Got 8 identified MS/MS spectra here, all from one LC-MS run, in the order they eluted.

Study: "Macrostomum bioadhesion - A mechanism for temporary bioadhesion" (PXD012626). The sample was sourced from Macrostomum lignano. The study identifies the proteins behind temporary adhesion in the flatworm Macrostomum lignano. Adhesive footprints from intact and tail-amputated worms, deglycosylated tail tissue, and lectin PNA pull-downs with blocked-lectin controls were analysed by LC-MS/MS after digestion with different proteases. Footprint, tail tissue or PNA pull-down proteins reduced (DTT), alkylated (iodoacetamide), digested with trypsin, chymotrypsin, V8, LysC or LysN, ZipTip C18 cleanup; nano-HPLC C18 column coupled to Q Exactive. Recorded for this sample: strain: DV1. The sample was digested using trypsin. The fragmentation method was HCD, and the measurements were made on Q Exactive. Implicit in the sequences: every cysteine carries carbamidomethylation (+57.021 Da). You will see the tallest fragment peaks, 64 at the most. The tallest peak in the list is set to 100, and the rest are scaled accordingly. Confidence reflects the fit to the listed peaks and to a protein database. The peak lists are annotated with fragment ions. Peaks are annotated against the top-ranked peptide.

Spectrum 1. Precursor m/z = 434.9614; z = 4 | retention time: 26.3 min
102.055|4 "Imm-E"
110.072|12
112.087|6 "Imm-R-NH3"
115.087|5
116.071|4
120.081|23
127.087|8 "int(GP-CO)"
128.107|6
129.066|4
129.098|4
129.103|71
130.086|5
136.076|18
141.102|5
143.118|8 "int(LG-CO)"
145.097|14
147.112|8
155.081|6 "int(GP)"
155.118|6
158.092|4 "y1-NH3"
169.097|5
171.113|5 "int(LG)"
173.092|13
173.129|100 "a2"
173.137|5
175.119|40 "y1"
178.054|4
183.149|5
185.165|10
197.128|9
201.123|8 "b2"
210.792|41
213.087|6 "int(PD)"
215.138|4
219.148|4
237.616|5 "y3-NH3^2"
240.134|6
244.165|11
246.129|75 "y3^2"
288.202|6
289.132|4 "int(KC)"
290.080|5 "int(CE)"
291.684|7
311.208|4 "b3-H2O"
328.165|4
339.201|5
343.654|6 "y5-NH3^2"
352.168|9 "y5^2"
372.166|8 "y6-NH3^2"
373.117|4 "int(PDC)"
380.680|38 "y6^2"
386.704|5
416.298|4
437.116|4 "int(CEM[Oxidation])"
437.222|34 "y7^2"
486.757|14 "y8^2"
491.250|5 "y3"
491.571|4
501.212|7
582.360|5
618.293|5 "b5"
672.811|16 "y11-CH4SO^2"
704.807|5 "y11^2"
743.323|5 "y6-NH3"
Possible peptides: {"SLKCEM[Oxidation]VLGPDCRR": "firm"}

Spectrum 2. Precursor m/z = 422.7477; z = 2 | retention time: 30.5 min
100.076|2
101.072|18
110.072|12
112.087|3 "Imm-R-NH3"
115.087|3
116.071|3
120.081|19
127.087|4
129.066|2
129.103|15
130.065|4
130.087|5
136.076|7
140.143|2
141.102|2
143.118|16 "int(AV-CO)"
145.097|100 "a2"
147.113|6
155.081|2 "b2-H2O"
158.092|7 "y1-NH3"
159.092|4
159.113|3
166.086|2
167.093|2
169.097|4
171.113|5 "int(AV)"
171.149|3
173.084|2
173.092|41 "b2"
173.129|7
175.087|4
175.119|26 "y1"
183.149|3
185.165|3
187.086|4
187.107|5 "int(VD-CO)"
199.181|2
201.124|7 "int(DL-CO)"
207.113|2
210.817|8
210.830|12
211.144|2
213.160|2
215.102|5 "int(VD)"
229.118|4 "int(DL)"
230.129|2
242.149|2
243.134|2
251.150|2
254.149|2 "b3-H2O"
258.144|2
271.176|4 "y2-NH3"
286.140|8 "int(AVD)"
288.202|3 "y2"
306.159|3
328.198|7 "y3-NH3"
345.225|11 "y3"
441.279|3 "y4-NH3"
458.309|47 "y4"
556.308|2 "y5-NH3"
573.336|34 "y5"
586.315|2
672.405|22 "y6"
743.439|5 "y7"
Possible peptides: {"TAVDLGLR": "firm"}

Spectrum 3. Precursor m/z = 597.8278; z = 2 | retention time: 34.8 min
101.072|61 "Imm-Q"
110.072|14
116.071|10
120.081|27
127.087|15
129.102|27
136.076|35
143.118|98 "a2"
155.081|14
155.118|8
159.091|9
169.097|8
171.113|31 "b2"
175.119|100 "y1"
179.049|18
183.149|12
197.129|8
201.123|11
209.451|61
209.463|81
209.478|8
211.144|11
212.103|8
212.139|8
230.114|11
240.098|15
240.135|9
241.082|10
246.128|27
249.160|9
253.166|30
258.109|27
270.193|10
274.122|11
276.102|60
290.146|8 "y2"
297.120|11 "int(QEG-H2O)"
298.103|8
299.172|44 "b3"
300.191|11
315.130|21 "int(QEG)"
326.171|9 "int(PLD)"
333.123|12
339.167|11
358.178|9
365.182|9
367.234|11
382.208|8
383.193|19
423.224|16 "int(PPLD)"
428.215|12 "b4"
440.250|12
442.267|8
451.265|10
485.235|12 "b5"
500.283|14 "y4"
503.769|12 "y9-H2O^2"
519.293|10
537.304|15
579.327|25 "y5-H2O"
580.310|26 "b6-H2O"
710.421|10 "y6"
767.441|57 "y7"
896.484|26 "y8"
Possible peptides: {"GLQEGIPPLDR": "firm"}

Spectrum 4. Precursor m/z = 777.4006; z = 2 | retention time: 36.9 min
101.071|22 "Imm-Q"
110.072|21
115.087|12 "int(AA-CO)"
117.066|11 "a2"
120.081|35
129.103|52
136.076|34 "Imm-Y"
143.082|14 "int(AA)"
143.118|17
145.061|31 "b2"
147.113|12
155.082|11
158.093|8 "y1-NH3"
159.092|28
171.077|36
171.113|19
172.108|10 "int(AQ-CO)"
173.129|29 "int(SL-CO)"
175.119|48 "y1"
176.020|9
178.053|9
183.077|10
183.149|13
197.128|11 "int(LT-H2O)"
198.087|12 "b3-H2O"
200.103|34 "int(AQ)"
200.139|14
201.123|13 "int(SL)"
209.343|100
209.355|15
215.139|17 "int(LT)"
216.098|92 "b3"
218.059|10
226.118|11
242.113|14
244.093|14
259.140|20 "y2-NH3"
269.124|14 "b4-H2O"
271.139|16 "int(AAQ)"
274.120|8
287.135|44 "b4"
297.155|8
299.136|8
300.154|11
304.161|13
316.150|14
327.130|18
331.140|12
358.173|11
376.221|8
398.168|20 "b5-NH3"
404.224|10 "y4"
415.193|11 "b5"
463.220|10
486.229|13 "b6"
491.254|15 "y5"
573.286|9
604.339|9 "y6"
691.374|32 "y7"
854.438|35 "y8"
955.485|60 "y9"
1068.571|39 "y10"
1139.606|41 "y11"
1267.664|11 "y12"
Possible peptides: {"SGAAQALTYSLSGATR": "firm"}

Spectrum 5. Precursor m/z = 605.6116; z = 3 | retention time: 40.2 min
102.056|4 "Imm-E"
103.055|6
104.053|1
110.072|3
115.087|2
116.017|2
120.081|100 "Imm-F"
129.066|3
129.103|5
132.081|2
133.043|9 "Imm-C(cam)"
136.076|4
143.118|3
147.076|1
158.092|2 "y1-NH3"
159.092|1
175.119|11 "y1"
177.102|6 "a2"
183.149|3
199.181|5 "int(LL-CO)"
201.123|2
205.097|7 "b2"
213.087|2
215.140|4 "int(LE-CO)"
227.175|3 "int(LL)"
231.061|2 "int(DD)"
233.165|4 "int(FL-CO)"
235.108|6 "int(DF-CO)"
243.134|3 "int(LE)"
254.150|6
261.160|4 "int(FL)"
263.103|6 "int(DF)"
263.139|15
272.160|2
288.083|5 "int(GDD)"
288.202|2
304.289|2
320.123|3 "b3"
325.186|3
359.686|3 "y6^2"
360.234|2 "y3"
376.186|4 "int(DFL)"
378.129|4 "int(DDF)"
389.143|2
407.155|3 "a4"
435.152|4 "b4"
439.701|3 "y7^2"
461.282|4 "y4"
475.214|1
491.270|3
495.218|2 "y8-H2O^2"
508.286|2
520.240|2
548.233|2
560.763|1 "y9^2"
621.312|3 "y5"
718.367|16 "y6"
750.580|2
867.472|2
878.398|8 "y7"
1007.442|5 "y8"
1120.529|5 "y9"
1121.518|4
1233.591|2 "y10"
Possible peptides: {"FGDDFLLECPCTGKR": "firm"}

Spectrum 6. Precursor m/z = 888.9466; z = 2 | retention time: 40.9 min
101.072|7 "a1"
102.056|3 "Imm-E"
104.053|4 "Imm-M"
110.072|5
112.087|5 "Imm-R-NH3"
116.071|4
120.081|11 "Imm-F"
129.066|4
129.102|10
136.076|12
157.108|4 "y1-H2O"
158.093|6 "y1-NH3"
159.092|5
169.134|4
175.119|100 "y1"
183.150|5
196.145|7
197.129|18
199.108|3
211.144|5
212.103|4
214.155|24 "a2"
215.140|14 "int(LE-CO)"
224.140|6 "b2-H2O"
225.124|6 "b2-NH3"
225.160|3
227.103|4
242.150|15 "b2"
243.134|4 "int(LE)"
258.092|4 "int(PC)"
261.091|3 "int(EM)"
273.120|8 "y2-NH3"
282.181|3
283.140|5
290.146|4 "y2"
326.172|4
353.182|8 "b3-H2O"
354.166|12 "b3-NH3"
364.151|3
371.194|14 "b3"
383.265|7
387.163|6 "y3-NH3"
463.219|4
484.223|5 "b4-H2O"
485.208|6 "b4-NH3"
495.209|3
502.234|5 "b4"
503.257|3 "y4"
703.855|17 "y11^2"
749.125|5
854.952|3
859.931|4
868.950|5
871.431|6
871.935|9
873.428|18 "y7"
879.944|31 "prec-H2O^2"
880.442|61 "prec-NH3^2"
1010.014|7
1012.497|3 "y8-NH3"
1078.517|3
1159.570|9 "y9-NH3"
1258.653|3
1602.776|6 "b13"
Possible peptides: {"QLEMVFRPCIVNDR": "firm"}

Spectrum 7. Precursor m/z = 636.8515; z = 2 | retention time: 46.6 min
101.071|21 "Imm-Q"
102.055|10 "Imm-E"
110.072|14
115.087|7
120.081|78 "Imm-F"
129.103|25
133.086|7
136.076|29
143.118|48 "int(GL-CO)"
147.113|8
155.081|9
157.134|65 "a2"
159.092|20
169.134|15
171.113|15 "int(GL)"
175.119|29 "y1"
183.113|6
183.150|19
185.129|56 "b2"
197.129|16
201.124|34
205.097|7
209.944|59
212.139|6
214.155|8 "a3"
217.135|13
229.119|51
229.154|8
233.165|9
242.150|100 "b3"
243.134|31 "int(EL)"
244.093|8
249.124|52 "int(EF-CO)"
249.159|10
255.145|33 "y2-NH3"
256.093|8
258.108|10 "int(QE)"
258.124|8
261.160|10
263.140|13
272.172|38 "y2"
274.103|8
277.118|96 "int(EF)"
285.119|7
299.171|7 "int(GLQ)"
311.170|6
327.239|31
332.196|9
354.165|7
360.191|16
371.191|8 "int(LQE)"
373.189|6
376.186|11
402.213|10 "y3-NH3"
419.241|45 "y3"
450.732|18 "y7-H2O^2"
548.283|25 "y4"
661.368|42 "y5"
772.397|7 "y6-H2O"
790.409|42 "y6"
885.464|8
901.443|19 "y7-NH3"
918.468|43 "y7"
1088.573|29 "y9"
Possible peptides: {"LAGLQELEFPR": "firm"}

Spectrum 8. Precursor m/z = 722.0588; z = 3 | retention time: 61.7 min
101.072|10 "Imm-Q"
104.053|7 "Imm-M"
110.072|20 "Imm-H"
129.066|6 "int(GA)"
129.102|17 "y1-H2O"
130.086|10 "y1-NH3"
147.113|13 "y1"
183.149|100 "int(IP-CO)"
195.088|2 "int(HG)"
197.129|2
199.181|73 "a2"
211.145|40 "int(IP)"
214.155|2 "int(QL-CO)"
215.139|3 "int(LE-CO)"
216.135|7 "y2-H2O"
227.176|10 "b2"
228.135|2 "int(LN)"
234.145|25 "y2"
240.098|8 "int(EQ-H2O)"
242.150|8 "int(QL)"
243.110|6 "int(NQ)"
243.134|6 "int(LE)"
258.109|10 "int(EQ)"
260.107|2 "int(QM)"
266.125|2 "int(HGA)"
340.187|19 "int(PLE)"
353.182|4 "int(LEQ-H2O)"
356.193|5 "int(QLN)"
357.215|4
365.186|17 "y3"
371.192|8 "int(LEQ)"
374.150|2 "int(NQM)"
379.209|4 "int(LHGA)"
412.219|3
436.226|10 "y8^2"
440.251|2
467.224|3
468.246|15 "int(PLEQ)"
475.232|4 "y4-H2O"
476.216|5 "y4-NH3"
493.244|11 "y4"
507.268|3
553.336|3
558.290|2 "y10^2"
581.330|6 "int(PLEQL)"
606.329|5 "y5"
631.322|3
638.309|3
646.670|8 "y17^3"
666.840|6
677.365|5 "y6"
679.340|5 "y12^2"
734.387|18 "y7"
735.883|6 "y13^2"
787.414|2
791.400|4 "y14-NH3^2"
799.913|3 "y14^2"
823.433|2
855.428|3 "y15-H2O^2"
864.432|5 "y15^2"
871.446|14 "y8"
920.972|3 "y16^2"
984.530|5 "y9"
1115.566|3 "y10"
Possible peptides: {"LIPLEQLNQMLHGAIQMSK": "firm"}